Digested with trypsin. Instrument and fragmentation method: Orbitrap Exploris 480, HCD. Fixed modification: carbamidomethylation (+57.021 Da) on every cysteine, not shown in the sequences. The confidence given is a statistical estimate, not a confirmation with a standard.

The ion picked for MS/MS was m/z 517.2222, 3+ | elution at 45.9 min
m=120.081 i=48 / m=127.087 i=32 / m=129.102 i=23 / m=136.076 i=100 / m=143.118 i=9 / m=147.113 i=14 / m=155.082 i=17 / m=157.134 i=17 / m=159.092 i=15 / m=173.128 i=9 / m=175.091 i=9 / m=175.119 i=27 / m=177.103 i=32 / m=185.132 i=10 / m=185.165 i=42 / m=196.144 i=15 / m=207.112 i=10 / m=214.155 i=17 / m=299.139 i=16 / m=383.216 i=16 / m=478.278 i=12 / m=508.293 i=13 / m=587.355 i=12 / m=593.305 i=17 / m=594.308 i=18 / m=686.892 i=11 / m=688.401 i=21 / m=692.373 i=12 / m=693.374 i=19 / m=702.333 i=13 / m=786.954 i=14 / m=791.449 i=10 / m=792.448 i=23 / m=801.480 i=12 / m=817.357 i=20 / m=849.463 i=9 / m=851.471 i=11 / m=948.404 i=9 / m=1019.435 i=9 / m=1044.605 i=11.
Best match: GFYYAMDGFN[Deamidated]HAR (confidence 95%)
Calculated monoisotopic mass: 1548.6456 Da
Mass error: -0.5 ppm
Matched intensity: 36%
Neutral mass: 1548.645 Da
Annotated peaks:
immonium F: 120.081
immonium Y: 136.076
y1+: 175.119
a2+: 177.103
y3+: 383.216
y6+: 702.333
y7+: 817.357
y8+: 948.404
y9+: 1019.435